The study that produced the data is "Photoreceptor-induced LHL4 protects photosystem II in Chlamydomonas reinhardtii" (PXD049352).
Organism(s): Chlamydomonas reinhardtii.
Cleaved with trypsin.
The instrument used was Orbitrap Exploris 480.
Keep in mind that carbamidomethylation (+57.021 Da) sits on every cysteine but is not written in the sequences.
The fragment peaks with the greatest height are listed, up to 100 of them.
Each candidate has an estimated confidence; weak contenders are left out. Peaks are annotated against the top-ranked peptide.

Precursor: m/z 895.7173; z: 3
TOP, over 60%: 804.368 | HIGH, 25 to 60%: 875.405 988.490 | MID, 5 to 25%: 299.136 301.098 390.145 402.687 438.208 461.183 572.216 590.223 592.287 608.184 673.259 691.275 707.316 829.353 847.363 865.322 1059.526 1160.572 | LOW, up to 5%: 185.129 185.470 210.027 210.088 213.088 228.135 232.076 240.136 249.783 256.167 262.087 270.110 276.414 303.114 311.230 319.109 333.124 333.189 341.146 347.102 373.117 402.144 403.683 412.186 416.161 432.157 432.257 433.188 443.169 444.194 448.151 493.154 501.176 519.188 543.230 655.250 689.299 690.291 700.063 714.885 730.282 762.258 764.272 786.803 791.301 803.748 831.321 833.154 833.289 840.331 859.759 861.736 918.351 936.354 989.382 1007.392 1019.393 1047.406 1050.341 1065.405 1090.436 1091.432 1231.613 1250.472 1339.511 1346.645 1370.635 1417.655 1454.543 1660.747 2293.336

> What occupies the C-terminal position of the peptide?
It is arginine (R).

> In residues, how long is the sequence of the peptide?
Peptide length = 26 residues.

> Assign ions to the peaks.
333.189: y3 +ASR
432.257: y4 +V
592.287: y5 +C
707.316: y6 +D
804.368: y7 +P
402.687: y7 2+
875.405: y8 +A
438.208: y8 2+
988.490: y9 +L
1059.526: y10 +A
1160.572: y11 +T
1231.613: y12 +A
1346.645: y13 +D
319.109: b3 +GTC
390.145: b4 +A
461.183: b5 +A
590.223: b6 +E
691.275: b7 +T
847.363: b9 +GV
1007.392: b10 +C
1339.511: b13 +TCA
1454.543: b14 +D
689.299: y6-H2O
690.291: y6-NH3
1660.747: y16-H2O
301.098: b3-H2O
443.169: b5-H2O
572.216: b6-H2O
673.259: b7-H2O
730.282: b8-H2O
829.353: b9-H2O
989.382: b10-H2O
1090.436: b11-H2O
1250.472: b12-H2O
433.188: a5
185.129: internal-AL
213.088: internal-PD
232.076: internal-CA
256.167: internal-ALA
262.087: internal-TC
303.114: internal-CAA
333.124: internal-TCA
347.102: internal-CAD
373.117: internal-PDC
432.157: internal-CAAE
448.151: internal-TCAD
493.154: internal-CTCA
1091.432: b11-H2O M+1

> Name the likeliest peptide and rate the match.
GTCAAETGVCTCADATALAPDCVASR - 99%

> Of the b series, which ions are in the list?
b3, b4, b5, b6, b7, b9, b10, b13 and b14.